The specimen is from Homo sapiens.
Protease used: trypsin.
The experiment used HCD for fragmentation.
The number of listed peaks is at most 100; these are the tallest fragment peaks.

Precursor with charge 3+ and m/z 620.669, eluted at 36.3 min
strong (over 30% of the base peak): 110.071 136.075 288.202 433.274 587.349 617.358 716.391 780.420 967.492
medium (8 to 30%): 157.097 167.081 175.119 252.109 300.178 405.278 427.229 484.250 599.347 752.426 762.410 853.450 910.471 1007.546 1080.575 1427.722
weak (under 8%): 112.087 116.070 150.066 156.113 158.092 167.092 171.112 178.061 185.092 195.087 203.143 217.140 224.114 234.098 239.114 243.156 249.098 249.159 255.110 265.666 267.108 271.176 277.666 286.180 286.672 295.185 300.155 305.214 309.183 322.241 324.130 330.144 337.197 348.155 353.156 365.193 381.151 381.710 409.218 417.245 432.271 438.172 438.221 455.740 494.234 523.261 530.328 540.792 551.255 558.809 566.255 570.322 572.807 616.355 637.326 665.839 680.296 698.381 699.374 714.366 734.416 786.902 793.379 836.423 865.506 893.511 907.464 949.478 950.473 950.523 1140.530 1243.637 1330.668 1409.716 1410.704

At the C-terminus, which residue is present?
R, arginine.

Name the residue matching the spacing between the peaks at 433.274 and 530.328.
gap=97.054; residue=proline (P); residue mass=97.053

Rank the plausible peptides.
(+304.21)-QPSYIGGHEGLELR
ID confidence: 99%

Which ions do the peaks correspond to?
y1 175.12, y2 288.20, y3 417.25, y4 2+ 265.67, y5 587.35, y6 716.39, y7 853.45, y7 2+ 427.23, y8 910.47, y8 2+ 455.74, y9 967.49, y9 2+ 484.25, y10 1080.58, y10 2+ 540.79, y11 1243.64, y13 1427.72, y13 2+ 714.37, b1 433.27, b2 530.33, b3 617.36, b4 780.42, b5 893.51, b6 950.52, b7 1007.55, b8 2+ 572.81, b9 2+ 637.33, b10 1330.67, b10 2+ 665.84, b12 2+ 786.90, y1-NH3 158.09, y2-NH3 271.18, y5-NH3 570.32, y6-H2O 698.38, y7-NH3 836.42, y9-H2O 949.48, y9-NH3 950.47, y13-H2O 1409.72, y13-NH3 1410.70, b3-H2O 599.35, b4-H2O 762.41, a1 405.28, a4 752.43, a5 865.51, internal PS-CO 157.10, internal PS-H2O 167.08, internal GH-CO 167.09, internal IG 171.11, internal PS 185.09, internal GH 195.09, internal HE-CO 239.11, internal HE-H2O 249.10, internal GGH 252.11, internal HE 267.11, internal EGL 300.16, internal GHE 324.13, internal PSY-H2O 330.14, internal PSY 348.16, internal IGGH 365.19, internal GGHE 381.15, Imm-H 110.07, Imm-R-NH3 112.09, Imm-Y 136.08, whole tag 305.21

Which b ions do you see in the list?
b1, b2, b3, b4, b5, b6, b7, b8, b9, b10 and b12.

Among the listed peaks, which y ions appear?
y1, y2, y3, y4, y5, y6, y7, y8, y9, y10, y11 and y13.